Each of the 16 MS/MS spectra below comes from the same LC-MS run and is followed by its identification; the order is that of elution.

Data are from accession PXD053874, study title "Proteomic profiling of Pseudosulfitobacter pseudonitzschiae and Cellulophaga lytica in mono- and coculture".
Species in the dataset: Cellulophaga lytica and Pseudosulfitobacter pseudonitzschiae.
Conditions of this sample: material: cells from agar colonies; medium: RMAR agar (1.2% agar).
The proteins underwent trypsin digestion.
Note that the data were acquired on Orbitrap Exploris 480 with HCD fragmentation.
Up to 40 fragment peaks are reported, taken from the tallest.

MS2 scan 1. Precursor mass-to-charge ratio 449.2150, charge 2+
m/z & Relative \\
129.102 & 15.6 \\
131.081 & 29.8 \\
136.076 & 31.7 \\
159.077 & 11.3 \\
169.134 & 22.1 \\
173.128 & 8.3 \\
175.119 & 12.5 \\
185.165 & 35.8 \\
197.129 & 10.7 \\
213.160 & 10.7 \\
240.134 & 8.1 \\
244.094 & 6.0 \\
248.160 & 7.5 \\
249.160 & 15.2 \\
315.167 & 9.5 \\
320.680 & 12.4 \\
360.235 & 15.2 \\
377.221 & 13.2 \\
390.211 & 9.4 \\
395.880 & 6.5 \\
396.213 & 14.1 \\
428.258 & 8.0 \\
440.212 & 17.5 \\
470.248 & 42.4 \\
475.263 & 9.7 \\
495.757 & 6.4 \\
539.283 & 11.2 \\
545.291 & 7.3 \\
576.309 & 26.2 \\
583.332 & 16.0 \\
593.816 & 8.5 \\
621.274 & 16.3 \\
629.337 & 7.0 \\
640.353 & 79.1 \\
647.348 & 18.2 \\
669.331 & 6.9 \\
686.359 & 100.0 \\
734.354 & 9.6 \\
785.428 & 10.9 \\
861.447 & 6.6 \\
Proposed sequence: YLEEDTK [highly likely, 90%]
Explained intensity: 16%; Protein match: Cytochrome c class I (Celly_2052, F0RE99); Order taken from the database: E3-D5, T6-K7
Explained peaks: y1-18 (129.102); Imm-Y (136.076); y2 (248.160); a2 (249.160); precursor-18(2+) (440.212); y5 (621.274); y6 (734.354)
Probably mixed in: SAPVENVATDGKR, 3+, precursor 448.57. Ions: b2 (159.077); y1 (175.119); y3 (360.235); y4 (475.263); y5 (576.309); y6 (647.348)

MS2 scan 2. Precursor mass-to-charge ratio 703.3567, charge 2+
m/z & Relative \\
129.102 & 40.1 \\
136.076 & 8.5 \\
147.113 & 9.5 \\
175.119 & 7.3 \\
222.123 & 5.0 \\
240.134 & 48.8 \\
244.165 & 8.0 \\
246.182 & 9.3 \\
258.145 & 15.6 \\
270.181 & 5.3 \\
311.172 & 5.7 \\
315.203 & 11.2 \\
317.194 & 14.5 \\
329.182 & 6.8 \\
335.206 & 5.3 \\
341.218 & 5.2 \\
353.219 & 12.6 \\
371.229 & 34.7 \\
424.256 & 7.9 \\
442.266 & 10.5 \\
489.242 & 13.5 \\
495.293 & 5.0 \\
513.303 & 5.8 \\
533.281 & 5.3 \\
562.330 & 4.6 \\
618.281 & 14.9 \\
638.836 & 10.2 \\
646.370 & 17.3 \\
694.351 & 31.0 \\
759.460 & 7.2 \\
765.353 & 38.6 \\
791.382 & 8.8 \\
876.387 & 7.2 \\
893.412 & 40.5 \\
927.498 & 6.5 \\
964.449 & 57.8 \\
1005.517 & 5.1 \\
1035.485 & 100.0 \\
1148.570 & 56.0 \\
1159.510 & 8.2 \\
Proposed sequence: EKIAAQFEGDAAR [almost certain, 99%]
Explained intensity: 74%; Protein match: Band 7 protein (Celly_1324, F0RHB0); Order taken from the database: G9-D10
Explained peaks: y1 (175.119); b2-18 (240.134); b2 (258.145); y3 (317.194); b3-18 (353.219); b3 (371.229); b4-18 (424.256); b4 (442.266); y5 (489.242); b5-18 (495.293); b5 (513.303); y6 (618.281); y12(2+) (638.836); precursor-18(2+) (694.351); y7 (765.353); y8-17 (876.387); y8 (893.412); y9 (964.449); y10 (1035.485); y11 (1148.570)

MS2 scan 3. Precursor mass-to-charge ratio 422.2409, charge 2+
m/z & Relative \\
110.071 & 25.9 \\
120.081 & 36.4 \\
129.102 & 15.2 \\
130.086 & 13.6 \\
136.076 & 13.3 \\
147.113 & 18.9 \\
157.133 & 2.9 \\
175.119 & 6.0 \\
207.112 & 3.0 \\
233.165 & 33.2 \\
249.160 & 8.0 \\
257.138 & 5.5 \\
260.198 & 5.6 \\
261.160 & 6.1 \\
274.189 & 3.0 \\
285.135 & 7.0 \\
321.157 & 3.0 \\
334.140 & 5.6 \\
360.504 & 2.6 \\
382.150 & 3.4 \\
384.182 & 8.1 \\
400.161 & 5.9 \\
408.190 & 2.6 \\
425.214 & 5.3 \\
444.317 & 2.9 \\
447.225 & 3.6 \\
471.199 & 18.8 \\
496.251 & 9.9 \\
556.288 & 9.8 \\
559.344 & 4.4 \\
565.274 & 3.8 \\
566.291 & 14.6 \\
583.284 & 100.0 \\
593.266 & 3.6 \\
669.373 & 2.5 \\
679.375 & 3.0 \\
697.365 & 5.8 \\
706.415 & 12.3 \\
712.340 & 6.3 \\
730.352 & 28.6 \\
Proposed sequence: HFDALLK [almost certain, 99%]
Explained intensity: 41%; Protein match: tRNA modification GTPase MnmE (mnmE, F0REK8); Order taken from the database: none
Explained peaks: Imm-H (110.071); Imm-F (120.081); y1-18 (129.102); y1-17 (130.086); y1 (147.113); a2 (257.138); y2 (260.198); b2 (285.135); internal-FDA (334.140); b3-18 (382.150); b3 (400.161); y4 (444.317); internal-FDAL (447.225); b4 (471.199); y5 (559.344); a6 (669.373); b6 (697.365); y6 (706.415)

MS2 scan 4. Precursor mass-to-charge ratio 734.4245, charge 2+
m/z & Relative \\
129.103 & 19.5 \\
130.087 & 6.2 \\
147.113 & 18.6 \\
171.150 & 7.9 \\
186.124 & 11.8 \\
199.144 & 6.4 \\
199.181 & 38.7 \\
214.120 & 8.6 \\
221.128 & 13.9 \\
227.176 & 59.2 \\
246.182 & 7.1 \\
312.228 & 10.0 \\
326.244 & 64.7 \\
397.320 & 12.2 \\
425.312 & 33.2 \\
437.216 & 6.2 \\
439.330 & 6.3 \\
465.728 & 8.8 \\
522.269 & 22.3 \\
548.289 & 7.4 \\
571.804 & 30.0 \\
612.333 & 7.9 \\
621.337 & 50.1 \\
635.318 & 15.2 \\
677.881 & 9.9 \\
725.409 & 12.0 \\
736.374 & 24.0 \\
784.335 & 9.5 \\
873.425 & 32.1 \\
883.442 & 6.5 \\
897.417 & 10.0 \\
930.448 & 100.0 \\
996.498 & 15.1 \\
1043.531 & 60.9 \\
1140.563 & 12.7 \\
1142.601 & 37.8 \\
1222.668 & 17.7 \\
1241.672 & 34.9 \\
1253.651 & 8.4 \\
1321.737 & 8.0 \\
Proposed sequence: LIVVLGHTSC[+71.0371]GAVK [highly likely, 90%]
Explained peaks: y1-18 (129.103); y1-17 (130.087); y1 (147.113); internal-VV-28 (171.150); internal-VV (199.144); a2 (199.181); b2 (227.176); y2 (246.182); internal-IVV (312.228); b3 (326.244); a4 (397.320); b4 (425.312); y8(2+) (437.216); y9(2+) (465.728); y10(2+) (522.269); y5 (548.289); y11(2+) (571.804); y12-18(2+) (612.333); y12(2+) (621.337); y6 (635.318); y13(2+) (677.881); y7 (736.374); y8 (873.425); y9 (930.448); y10 (1043.531); y11 (1142.601); b12 (1222.668); y12 (1241.672); b13 (1321.737)

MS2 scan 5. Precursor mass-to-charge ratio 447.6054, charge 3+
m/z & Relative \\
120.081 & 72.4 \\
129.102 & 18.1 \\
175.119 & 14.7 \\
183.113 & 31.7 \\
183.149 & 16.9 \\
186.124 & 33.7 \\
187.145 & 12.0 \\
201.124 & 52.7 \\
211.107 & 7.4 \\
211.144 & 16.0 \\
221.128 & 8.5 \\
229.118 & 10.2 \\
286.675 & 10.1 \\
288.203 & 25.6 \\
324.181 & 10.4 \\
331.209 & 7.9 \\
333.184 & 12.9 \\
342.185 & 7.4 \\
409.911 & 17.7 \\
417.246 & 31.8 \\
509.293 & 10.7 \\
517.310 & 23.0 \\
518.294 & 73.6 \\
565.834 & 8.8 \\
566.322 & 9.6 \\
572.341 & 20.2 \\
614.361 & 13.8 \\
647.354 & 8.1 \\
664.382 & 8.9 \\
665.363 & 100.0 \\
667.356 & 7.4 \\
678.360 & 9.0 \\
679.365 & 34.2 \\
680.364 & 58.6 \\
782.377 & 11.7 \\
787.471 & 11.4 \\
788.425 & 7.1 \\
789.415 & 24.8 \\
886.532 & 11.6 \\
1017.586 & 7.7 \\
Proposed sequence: LPLMVSKPLTNK [highly likely, 90%]
Explained intensity: 19%; Protein match: Uncharacterized protein (Celly_1607, F0RA87); Order taken from the database: S6-K7, P8-K12
Explained peaks: y1-18 (129.102); a2 (183.149); b2 (211.144); y5(2+) (286.675); y11(3+) (409.911); y9(2+) (509.293); y10(2+) (565.834); y5 (572.341); y11(2+) (614.361); y7 (787.471); y8 (886.532); y9 (1017.586)

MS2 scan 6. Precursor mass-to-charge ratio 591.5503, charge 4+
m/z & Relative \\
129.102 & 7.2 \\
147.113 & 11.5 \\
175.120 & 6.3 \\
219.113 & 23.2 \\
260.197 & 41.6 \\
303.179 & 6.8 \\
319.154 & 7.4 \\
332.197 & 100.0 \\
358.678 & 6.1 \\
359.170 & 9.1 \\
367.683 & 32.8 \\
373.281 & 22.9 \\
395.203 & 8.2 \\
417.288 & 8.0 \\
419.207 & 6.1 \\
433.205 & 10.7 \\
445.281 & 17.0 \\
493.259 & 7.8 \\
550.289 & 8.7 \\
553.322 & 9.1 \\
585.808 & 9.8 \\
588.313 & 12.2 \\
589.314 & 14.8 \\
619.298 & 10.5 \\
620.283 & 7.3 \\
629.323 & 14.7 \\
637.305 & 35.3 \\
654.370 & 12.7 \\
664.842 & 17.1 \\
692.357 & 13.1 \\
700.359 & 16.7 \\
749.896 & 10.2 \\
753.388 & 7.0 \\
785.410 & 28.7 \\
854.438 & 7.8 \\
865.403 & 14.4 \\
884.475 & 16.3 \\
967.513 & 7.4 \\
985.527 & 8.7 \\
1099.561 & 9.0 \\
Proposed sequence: QVHGSQPMVAASANTVMTHIQR [almost certain, 99%]
Explained intensity: 51%; Protein match: RagB/SusD domain-containing protein (Celly_2490, F0RI26); Order taken from the database: Q1-Q6, H19-I20
Explained peaks: y1 (175.120); y2 (303.179); b6(2+) (319.154); b7-18(2+) (358.678); b7-17(2+) (359.170); b7(2+) (367.683); b8(2+) (433.205); y9(2+) (550.289); y4 (553.322); y10(2+) (585.808); b6-18 (619.298); b6-17 (620.283); y11(2+) (629.323); b6 (637.305); y5 (654.370); y12(2+) (664.842); y13(2+) (700.359); y14(2+) (749.896); y6 (785.410); b8 (865.403); y7 (884.475); y8-18 (967.513); y8 (985.527); y9 (1099.561)

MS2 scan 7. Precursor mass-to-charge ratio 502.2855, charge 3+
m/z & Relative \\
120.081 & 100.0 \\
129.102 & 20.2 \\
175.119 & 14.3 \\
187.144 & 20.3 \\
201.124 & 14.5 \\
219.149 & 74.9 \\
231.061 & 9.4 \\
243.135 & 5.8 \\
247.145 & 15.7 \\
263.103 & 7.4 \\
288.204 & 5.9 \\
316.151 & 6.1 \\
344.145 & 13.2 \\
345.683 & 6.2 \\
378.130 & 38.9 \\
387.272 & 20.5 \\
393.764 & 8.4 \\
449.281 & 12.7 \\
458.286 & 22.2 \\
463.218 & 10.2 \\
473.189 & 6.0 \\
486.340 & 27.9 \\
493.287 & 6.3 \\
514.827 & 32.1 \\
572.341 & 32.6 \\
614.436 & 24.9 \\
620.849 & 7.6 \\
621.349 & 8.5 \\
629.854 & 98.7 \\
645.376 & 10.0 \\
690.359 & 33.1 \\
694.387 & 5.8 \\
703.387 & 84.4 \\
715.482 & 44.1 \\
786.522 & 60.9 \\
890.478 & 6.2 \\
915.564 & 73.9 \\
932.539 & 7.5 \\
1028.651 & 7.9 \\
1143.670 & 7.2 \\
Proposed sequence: VFDDIEATKVVIR [almost certain, 99%]
Explained intensity: 86%; Protein match: DNA topoisomerase (ATP-hydrolyzing) (Celly_2984, F0RCR9); Order taken from the database: none
Explained peaks: Imm-F (120.081); y1 (175.119); a2 (219.149); internal-DD (231.061); internal-IE (243.135); b2 (247.145); internal-FD (263.103); y2 (288.204); internal-DDI (344.145); internal-FDD (378.130); y3 (387.272); y7(2+) (393.764); y8-18(2+) (449.281); y8(2+) (458.286); internal-DDIE (473.189); y4 (486.340); y9(2+) (514.827); y10(2+) (572.341); y5 (614.436); y11-18(2+) (620.849); y11-18(2+) M+1 (621.349); y11(2+) (629.854); y12-18(2+) (694.387); y12(2+) (703.387); y6 (715.482); y7 (786.522); y8 (915.564); y9 (1028.651); y10 (1143.670)

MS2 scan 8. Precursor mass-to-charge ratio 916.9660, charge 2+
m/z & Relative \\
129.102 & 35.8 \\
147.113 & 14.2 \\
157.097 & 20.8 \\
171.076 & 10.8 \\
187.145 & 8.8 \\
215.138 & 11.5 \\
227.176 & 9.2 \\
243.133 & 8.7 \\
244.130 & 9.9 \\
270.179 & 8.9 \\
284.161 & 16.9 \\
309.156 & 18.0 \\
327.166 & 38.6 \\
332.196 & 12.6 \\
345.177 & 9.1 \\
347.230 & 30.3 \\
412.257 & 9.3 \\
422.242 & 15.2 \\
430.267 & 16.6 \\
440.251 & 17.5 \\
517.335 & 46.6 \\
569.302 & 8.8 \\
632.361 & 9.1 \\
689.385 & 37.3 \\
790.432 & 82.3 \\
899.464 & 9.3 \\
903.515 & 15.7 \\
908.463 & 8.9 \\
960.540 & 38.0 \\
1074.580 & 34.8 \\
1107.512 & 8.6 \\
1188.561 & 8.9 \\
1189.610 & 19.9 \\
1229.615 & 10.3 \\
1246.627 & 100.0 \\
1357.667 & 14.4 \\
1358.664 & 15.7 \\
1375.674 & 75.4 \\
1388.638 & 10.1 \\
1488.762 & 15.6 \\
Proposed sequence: KSELEFEKQEFGSFK [highly likely, 90%]
Explained intensity: 37%; Protein match: Protein-L-isoaspartate O-methyltransferase (pcm, F0R9W9); Order taken from the database: K1-E3, F6-F14
Explained peaks: y1 (147.113); b3-18 (327.166); b3 (345.177); b4-18 (440.251); b5-18 (569.302); precursor-17(2+) (908.463); y10-17 (1229.615); y10 (1246.627); y11-18 (1357.667); y11-17 (1358.664); y11 (1375.674); y12 (1488.762)

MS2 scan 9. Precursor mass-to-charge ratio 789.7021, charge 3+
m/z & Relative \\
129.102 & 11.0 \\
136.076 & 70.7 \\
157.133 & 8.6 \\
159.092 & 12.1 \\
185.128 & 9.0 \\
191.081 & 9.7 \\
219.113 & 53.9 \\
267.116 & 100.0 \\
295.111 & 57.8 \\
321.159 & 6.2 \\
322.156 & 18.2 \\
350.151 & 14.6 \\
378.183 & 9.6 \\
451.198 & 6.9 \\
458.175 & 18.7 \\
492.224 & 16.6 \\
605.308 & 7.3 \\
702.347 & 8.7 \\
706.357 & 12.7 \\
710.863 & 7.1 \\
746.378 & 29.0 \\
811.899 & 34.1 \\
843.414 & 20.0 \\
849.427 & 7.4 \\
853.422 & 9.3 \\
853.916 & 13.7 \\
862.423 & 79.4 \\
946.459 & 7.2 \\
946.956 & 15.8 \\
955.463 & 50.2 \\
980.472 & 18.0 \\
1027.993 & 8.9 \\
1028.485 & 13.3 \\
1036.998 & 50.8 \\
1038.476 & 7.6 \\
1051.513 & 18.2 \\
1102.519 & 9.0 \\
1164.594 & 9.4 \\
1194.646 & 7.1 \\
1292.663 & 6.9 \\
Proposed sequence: YMYWTMAQQLAHHTINGC[+71.0371]K [highly likely, 90%]
Protein match: fumarylacetoacetase (Celly_2655, F0R9X7)
Explained peaks: y1-18 (129.102); Imm-Y (136.076); internal-LA-28 (157.133); Imm-W (159.092); internal-LA (185.128); a2 (267.116); b2 (295.111); y2 (321.159); internal-YW-28 (322.156); internal-YW (350.151); y3 (378.183); internal-YWT (451.198); b3 (458.175); y4 (492.224); y5 (605.308); y12-17(2+) (702.347); y6 (706.357); y12(2+) (710.863); y13(2+) (746.378); y14(2+) (811.899); y7 (843.414); y15-18(2+) (853.422); y15-17(2+) (853.916); y15(2+) (862.423); y16-18(2+) (946.459); y16-17(2+) (946.956); y16(2+) (955.463); y8 (980.472); y17-18(2+) (1027.993); y17-17(2+) (1028.485); y17(2+) (1036.998); y9 (1051.513); y18(2+) (1102.519); y10 (1164.594); y11 (1292.663)

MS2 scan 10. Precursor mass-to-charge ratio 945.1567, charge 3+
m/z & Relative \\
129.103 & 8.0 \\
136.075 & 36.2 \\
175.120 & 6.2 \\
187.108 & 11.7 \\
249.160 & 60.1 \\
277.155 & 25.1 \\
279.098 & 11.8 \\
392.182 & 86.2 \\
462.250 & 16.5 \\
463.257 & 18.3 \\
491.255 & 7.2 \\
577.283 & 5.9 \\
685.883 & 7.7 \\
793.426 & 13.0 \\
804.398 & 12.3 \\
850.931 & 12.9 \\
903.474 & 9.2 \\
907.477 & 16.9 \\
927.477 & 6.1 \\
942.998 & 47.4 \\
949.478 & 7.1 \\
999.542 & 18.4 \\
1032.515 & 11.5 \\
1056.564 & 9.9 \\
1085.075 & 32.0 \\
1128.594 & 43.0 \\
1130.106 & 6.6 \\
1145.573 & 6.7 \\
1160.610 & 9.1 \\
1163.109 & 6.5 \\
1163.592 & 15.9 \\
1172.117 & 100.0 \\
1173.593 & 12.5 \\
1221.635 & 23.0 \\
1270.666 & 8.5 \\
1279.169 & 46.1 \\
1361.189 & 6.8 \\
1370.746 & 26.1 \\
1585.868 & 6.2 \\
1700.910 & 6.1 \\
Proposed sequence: LYDVSSGNIAIDNTPIKEVNLDC[+71.0371]LR [highly likely, 90%]
Protein match: Xenobiotic-transporting ATPase (Celly_0130, F0RG05)
Explained peaks: Imm-Y (136.075); y1 (175.120); internal-VS (187.108); a2 (249.160); b2 (277.155); internal-YD (279.098); b3 (392.182); y3 (462.250); a4 (463.257); b4 (491.255); y4 (577.283); y11(2+) (685.883); y13(2+) (793.426); y6 (804.398); y14(2+) (850.931); y7 (903.474); y15(2+) (907.477); y16(2+) (942.998); b9 (949.478); y17(2+) (999.542); y8 (1032.515); y18(2+) (1056.564); y19(2+) (1085.075); y20(2+) (1128.594); y9 (1160.610); y21-18(2+) (1163.109); y21-17(2+) (1163.592); y21(2+) (1172.117); y22(2+) (1221.635); y23(2+) (1279.169); y11 (1370.746); y13 (1585.868)

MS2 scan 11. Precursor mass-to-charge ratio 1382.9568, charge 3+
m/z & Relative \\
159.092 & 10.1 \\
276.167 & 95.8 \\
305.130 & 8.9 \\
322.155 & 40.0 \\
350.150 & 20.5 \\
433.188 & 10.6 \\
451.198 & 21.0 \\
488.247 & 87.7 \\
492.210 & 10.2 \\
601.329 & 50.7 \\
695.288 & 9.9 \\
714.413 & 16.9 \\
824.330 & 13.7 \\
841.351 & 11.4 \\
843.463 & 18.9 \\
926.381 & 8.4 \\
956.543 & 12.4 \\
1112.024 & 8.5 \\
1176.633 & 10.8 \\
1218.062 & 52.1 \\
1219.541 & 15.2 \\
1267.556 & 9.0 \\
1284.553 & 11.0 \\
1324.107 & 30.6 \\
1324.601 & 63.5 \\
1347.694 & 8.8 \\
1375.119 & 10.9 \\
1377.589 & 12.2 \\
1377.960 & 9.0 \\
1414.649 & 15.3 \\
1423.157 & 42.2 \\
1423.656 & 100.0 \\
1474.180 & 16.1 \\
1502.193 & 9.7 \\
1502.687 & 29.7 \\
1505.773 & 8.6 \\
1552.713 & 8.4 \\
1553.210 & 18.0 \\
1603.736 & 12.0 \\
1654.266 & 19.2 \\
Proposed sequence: WYTFNETTTGTPTPDPDSNHYSEASGNGYLEILPDTR [almost certain, 99%]
Explained intensity: 88%; Protein match: Carbohydrate binding family 6 (Celly_3114, F0RDX6); Order taken from the database: W1-Y2, F4-E6, G10-T11, P12-T13, P14-D15, P16-D17, S18-E23, A24-S25, G26-N27, G28-Y29, P34-D35, T36-R37
Explained peaks: Imm-W (159.092); y2 (276.167); a2 (322.155); b2 (350.150); b3-18 (433.188); b3 (451.198); y4 (488.247); internal-TFNE (492.210); y5 (601.329); b5-17 (695.288); y6 (714.413); b6-17 (824.330); b6 (841.351); y7 (843.463); y8 (956.543); y20(2+) (1112.024); y10 (1176.633); y22(2+) (1218.062); b11-18 (1284.553); y24(2+) (1324.107); y24(2+) M+1 (1324.601); y12 (1347.694); y26-17(2+) (1414.649); y26(2+) (1423.157); y26(2+) M+1 (1423.656); y28(2+) (1502.193); y28(2+) M+1 (1502.687); y14 (1505.773); y29(2+) (1552.713); y29(2+) M+1 (1553.210)

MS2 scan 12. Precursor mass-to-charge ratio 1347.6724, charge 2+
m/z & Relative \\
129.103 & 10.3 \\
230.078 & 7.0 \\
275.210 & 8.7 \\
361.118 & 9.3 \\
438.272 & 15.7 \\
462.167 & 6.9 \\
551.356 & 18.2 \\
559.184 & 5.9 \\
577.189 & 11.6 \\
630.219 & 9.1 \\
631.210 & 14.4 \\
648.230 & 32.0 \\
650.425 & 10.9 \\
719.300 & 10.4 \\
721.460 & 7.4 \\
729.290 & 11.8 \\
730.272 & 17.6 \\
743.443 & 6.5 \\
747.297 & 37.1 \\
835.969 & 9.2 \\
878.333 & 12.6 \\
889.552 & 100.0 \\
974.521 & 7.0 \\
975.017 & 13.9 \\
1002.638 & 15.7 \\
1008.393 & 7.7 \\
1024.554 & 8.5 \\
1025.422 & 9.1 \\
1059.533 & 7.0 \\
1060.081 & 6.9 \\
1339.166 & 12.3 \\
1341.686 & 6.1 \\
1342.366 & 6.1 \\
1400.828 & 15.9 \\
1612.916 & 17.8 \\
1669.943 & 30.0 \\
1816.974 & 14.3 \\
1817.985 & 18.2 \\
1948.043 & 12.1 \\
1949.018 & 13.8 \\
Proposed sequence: NDMTDAVMFGPDGNNLLPAAVLYKK [almost certain, 99%]
Explained intensity: 89%; Protein match: Nicotinamide mononucleotide adenylyltransferase (Celly_2735, F0RAI9); Order taken from the database: N1-D2, P11-D12, G13-L16, P18-A19
Explained peaks: y1-18 (129.103); b2 (230.078); y2 (275.210); b3 (361.118); y3 (438.272); b4 (462.167); y4 (551.356); b5-18 (559.184); b5 (577.189); b6-18 (630.219); b6-17 (631.210); b6 (648.230); y5 (650.425); a7 (719.300); y6 (721.460); b7-18 (729.290); b7-17 (730.272); b7 (747.297); b8 (878.333); y8 (889.552); y18(2+) (974.521); y18(2+) M+1 (975.017); y9 (1002.638); b9-17 (1008.393); b9 (1025.422); precursor-17(2+) (1339.166); y13 (1400.828); y15 (1612.916); y16 (1669.943); y17 (1816.974); y17 M+1 (1817.985); y18 (1948.043)

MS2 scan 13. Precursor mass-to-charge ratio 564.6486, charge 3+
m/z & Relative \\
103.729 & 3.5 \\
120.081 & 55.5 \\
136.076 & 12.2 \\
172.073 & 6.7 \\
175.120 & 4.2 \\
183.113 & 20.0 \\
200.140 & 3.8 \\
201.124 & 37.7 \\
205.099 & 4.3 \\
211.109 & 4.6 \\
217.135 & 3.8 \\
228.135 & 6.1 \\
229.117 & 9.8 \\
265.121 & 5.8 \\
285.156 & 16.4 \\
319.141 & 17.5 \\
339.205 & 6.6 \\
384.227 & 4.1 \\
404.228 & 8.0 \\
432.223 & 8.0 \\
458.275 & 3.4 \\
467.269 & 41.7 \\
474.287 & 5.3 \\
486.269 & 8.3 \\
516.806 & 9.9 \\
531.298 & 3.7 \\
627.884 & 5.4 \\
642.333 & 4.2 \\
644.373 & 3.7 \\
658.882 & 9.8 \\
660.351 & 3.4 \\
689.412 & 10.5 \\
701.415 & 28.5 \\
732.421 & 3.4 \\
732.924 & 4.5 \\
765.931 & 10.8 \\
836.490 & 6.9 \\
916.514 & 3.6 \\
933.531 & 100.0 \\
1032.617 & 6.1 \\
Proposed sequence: EVFGNLVPFSKLWR [almost certain, 99%]
Explained intensity: 75%; Protein match: Uncharacterized protein (Celly_3159, F0RE21); Order taken from the database: E1-V2, G4-L6, S10-K11, L12-W13
Explained peaks: Imm-F (120.081); internal-GN (172.073); y1 (175.120); internal-NL-28 (200.140); a2 (201.124); internal-FG (205.099); b2-18 (211.109); internal-NL (228.135); b2 (229.117); internal-GNL (285.156); internal-FGN (319.141); internal-GNLV (384.227); y7-18(2+) (458.275); y7(2+) (467.269); y3 (474.287); y8(2+) (516.806); b6-18 (642.333); y11(2+) (658.882); b6 (660.351); y5 (689.412); y12(2+) (732.421); y12(2+) M+1 (732.924); y6 (836.490); y7-17 (916.514); y7 (933.531); y8 (1032.617)

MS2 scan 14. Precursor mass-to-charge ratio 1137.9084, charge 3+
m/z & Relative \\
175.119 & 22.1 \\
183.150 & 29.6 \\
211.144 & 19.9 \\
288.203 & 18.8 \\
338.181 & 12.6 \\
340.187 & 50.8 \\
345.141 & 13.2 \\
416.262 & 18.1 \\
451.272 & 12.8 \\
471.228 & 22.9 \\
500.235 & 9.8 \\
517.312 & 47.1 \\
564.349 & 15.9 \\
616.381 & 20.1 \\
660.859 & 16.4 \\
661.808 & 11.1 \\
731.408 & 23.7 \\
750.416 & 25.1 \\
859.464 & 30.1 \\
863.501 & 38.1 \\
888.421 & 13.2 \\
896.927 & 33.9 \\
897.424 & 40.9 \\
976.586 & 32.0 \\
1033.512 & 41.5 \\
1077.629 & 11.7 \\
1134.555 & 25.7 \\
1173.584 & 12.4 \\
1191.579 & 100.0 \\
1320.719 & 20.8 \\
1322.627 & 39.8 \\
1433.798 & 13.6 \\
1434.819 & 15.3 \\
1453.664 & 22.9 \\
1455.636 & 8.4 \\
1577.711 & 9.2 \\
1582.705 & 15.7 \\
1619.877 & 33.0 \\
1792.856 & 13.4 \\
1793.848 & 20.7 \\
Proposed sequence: TVHLLGELITNELGEPIEMMGTC[+71.0371]QDVTQLR [highly likely, 90%]
Protein match: histidine kinase (Celly_3194, F0REJ6)
Explained peaks: y1 (175.119); internal-PI-28 (183.150); internal-PI (211.144); y2 (288.203); b3 (338.181); internal-EPI (340.187); internal-TNE (345.141); y3 (416.262); b4 (451.272); internal-PIEM (471.228); y4 (517.312); b5 (564.349); y5 (616.381); b12(2+) (660.859); y11(2+) (661.808); y6 (731.408); b7 (750.416); y7 (859.464); b8 (863.501); y15-17(2+) (888.421); y15(2+) (896.927); y15(2+) M+1 (897.424); b9 (976.586); y8 (1033.512); b10 (1077.629); y9 (1134.555); y10-18 (1173.584); y10 (1191.579); b12 (1320.719); y11 (1322.627); b13 (1433.798); y12 (1453.664); y13 (1582.705); b15 (1619.877); y15 (1792.856); y15 M+1 (1793.848)

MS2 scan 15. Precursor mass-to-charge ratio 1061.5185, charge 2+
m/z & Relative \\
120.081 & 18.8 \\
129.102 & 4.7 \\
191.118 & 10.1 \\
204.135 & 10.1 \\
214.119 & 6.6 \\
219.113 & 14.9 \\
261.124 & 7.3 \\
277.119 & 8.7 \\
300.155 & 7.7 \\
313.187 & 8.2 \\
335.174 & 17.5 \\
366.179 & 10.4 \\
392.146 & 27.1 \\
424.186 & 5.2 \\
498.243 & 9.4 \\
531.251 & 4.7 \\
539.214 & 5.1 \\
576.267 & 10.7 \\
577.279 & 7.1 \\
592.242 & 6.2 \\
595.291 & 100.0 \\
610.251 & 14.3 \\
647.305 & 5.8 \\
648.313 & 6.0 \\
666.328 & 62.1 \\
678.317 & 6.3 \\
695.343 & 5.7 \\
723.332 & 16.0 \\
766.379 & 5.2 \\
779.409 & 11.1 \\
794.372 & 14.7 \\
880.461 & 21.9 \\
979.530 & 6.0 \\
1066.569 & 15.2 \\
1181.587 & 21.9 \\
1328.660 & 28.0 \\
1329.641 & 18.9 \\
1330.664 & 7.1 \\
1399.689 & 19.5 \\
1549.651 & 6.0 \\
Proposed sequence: AFFEDLAFDSVTIAPYMGK [almost certain, 99%]
Explained intensity: 85%; Protein match: Orotidine 5'-phosphate decarboxylase (pyrF, F0RI96); Order taken from the database: A1-F2, E4-D5, G18-K19
Explained peaks: Imm-F (120.081); y1-18 (129.102); a2 (191.118); y2 (204.135); b2 (219.113); internal-PY (261.124); internal-FE (277.119); internal-DLA (300.155); y3 (335.174); b3 (366.179); internal-FED (392.146); internal-FFE (424.186); y4 (498.243); internal-FFED (539.214); b5-18 (592.242); y5 (595.291); b5 (610.251); y6 (666.328); a6 (695.343); b6 (723.332); a7 (766.379); y7 (779.409); b7 (794.372); y8 (880.461); y9 (979.530); y10 (1066.569); y11 (1181.587); y12 (1328.660); y13 (1399.689)

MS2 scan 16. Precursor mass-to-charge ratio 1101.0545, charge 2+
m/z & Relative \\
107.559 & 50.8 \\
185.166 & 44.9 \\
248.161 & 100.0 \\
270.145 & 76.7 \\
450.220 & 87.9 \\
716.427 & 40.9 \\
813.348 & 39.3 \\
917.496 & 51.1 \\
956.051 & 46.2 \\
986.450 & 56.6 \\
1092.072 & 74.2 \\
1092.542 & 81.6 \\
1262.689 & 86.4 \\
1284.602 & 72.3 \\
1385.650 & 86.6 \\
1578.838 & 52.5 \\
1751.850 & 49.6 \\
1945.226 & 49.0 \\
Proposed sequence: SSILDTAKTWLTATFDSDTK [highly likely, 90%]
Explained intensity: 52%; Protein match: Phosphoglucomutase/phosphomannomutase alpha/beta/alpha domain I (Celly_2561, F0RIN4); Order taken from the database: S1-K8, W10-A13, T14-D16, S17-D18, T19-K20
Explained peaks: y2 (248.161); b3-18 (270.145); y4 (450.220); y7 (813.348); b9 (917.496); precursor-17(2+) (1092.542); y11 (1284.602); y12 (1385.650)